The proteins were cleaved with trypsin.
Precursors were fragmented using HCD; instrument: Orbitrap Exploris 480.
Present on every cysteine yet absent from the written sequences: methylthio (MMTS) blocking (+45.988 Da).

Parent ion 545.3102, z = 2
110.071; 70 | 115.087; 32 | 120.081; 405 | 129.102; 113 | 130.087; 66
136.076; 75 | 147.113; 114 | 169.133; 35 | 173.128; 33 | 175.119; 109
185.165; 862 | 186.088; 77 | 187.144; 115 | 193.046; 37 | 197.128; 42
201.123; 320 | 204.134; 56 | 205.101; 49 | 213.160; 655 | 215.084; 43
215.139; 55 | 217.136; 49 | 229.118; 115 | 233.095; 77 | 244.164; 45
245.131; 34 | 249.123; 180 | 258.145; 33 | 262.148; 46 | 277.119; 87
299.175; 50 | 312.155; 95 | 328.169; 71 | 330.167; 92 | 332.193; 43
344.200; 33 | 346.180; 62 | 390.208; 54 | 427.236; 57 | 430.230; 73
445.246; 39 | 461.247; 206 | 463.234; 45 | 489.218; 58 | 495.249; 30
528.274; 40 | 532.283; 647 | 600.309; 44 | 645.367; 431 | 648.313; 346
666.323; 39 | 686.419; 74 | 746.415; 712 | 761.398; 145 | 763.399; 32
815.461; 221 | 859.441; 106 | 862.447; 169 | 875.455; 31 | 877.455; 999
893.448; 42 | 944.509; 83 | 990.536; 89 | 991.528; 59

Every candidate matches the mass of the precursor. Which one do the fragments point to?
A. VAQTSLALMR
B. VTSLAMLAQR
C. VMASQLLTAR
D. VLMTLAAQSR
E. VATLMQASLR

D
Matches among the b and y ions: 3 for A, 4 for B, 2 for C, 12 for D and 2 for E.

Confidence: 99%
Peak identities: y1 = 175.119; y2 = 262.148; y3 = 390.208; y4 = 461.247; y5 = 532.283; y6 = 645.367; y7 = 746.415; y8 = 877.455; y9 = 990.536; b2 = 213.160; b3 = 344.200; b4 = 445.246; y8-H2O = 859.441; y8-H2O++ = 430.230; b4-H2O = 427.236; a2 = 185.165; int(TL-CO) = 187.144; int(TL-H2O) = 197.128; int(MT-CO) = 205.101; int(MT-H2O) = 215.084; int(TL) = 215.139; int(LM-CO) = 217.136; int(MT) = 233.095; int(LM) = 245.131; int(LMT-H2O) = 328.169; int(LMT) = 346.180